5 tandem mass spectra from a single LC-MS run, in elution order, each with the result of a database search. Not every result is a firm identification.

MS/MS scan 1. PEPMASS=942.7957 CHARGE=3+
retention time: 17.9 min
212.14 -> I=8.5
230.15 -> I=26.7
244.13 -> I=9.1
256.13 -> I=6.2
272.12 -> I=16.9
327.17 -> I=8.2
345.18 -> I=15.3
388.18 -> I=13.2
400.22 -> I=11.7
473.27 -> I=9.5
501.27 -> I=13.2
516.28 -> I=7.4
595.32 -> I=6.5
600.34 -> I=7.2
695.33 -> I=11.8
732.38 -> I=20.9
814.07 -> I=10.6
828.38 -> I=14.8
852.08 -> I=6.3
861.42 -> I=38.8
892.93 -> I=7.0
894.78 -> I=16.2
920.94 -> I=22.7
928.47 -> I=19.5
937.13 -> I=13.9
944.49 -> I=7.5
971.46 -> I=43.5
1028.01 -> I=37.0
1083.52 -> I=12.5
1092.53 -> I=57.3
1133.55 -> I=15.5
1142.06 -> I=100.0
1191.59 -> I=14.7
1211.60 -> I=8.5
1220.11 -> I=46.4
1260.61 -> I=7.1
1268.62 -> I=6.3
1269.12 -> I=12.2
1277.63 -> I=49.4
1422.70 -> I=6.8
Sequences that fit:
  [Carbamyl]-TKDGVVEITGKHEERQDEHGYISR 98%
Modified residues: carbamylation on the N-terminus | Cleavages seen: 15 of 23 | From protein: Heat shock protein beta-1 (HSPB1, P04792) | Observed mass: 2825.365 Da
Explained peaks: 244.13: KD internal; 256.13: b2-17; 272.12: DGV internal; 388.18: b3; 400.22: KDGV internal; 595.32: y5; 695.33: y11(2+); 732.38: y6; 828.38: y13(2+); 852.08: y22(3+); 861.42: y7; 894.78: y23(3+); 920.94: y15(2+); 937.13: parent-17(3+); 971.46: y16(2+); 1028.01: y17(2+); 1083.52: y18-18(2+); 1092.53: y18(2+); 1133.55: y19-17(2+); 1142.06: y19(2+); 1191.59: y20(2+); 1211.60: y21-17(2+); 1220.11: y21(2+); 1260.61: y10; 1268.62: y22-18(2+); 1269.12: y22-18(2+) 13C; 1277.63: y22(2+)

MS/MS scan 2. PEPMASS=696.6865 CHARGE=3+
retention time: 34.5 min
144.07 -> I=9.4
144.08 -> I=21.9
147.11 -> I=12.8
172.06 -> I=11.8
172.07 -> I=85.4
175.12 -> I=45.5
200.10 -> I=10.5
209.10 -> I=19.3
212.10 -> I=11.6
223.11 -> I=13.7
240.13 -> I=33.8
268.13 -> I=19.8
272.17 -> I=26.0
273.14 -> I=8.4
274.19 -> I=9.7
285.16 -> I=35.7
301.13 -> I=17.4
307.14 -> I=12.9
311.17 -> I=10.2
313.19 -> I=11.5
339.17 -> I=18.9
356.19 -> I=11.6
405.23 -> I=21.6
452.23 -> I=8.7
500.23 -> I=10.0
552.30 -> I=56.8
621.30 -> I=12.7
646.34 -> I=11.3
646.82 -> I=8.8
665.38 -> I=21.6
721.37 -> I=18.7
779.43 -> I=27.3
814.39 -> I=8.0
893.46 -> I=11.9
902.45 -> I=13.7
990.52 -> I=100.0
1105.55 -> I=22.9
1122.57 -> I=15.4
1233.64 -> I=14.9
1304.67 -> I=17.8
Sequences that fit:
  [Carbamyl]-QLAQYHAKDPNNLFMVR 99%
Modified residues: carbamylation on the N-terminus | Cleavages seen: 15 of 16 | From protein: 26S proteasome non-ATPase regulatory subunit 2 (PSMD2, Q13200) | Observed mass: 2087.038 Da
Explained peaks: 144.08: a1; 172.07: b1; 175.12: y1; 200.10: AQ internal; 209.10: HA internal; 212.10: PN internal; 268.13: b2-17; 273.14: YH-28 internal; 274.19: y2; 285.16: b2; 301.13: YH internal; 313.19: LAQ internal; 339.17: b3-17; 356.19: b3; 405.23: y3; 452.23: HAKD internal; 552.30: y4; 665.38: y5; 721.37: y12(2+); 779.43: y6; 893.46: y7; 902.45: y15(2+); 990.52: y8; 1105.55: y9; 1233.64: y10; 1304.67: y11

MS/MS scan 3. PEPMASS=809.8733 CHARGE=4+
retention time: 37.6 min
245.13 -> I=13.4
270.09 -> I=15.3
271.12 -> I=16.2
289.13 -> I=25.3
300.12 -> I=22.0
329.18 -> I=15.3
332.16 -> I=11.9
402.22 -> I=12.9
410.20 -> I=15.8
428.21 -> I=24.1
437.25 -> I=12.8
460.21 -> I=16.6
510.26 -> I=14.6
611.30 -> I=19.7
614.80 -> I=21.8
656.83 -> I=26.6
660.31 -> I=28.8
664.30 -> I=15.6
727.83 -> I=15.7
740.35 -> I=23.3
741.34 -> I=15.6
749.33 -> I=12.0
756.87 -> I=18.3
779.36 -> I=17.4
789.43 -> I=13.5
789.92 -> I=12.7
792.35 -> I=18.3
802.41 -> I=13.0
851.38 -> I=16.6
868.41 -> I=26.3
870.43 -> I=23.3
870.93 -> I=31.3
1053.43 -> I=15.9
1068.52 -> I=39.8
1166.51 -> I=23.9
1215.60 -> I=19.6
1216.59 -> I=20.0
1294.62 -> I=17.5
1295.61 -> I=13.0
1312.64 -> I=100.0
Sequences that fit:
  [Carbamyl]-C[Carbamidomethyl]KLEEMGFKDTDPDSKPFSLQETYEAK 80%
  C[Carbamidomethyl]KLEEMGFK[Carbamyl]DTDPDSKPFSLQETYEAK 10%
Observed mass: 3235.464 Da
Explained peaks for the first candidate: 245.13: PF internal; 300.12: PDS internal; 329.18: y3-18; 332.16: PFS internal; 428.21: PDSK internal; 460.21: KDTD internal; 510.26: y4; 611.30: y5; 656.83: y11(2+); 740.35: y6; 749.33: b12(2+); 851.38: y7-17; 868.41: y7; 870.43: y15(2+); 870.93: y15(2+) 13C; 1068.52: y9; 1215.60: y10; 1294.62: y11-18; 1295.61: y11-17; 1312.64: y11

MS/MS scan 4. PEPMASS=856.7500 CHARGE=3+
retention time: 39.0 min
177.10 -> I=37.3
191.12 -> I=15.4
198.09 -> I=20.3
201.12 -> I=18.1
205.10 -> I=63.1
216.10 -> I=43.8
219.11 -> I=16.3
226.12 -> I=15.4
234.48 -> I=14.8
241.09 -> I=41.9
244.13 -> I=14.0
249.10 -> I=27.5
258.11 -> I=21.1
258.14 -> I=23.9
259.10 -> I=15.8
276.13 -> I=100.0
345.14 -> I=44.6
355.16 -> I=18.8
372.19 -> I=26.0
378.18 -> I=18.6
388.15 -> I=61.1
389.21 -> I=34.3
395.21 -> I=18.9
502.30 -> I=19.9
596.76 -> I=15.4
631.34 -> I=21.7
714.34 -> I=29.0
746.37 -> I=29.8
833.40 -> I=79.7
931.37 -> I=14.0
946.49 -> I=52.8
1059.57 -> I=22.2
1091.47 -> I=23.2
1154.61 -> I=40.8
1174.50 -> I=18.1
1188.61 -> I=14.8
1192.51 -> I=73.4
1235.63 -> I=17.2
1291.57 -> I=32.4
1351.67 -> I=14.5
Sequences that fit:
  [Carbamyl]-SQEVEDKTKEYELLSDELNQK 99%
Modified residues: carbamylation on the N-terminus | Cleavages seen: 11 of 20 | From protein: Kinesin-1 heavy chain (KIF5B, P33176) | Observed mass: 2567.228 Da
Explained peaks: 241.09: b2-18; 258.14: y2-17; 259.10: b2; 372.19: y3-17; 388.15: b3; 389.21: y3; 502.30: y4; 631.34: y5; 746.37: y6; 833.40: y7; 946.49: y8; 1059.57: y9; 1188.61: y10; 1351.67: y11

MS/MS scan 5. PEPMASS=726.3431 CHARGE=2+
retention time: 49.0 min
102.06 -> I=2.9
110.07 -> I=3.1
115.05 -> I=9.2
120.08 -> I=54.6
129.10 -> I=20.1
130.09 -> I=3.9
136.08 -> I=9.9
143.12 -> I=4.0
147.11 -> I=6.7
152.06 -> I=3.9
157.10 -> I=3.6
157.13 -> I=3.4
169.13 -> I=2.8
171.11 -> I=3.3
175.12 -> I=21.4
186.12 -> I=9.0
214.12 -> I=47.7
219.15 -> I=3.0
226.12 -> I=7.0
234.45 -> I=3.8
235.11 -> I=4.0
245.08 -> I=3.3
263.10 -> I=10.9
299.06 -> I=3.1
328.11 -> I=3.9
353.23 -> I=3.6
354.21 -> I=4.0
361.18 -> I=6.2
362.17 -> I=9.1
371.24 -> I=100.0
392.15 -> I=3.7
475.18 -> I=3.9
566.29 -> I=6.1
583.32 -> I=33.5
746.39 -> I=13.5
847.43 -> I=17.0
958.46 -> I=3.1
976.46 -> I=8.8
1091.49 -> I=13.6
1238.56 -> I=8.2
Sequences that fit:
  [Carbamyl]-AVFDETYPDPVR 99%
Modified residues: carbamylation on the N-terminus | Cleavages seen: 9 of 11 | From protein: Alanine--tRNA ligase, cytoplasmic (AARS1, P49588) | Observed mass: 1450.672 Da
Explained peaks: 102.06: imm. E; 115.05: b1; 120.08: imm. F; 136.08: imm. Y; 175.12: y1; 186.12: a2; 214.12: b2; 235.11: FD-28 internal; 245.08: DE internal; 263.10: FD internal; 353.23: y3-18; 354.21: y3-17; 361.18: b3; 362.17: VFD internal; 371.24: y3; 392.15: FDE internal; 566.29: y5-17; 583.32: y5; 746.39: y6; 847.43: y7; 958.46: y8-18; 976.46: y8; 1091.49: y9; 1238.56: y10

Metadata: Organism(s): Homo sapiens. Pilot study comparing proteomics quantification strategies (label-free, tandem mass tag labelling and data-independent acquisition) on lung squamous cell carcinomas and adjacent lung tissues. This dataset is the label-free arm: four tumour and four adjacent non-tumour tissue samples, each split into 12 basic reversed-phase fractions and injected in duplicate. Sample conditions: material: lung tissue; clinical group: lung squamous cell carcinoma tumor; method: label-free LC-MS/MS, Q Exactive, basic reversed-phase fractionation; fraction: bRPLC fraction 04. Proteolysis: trypsin. Which fragmentation method? HCD.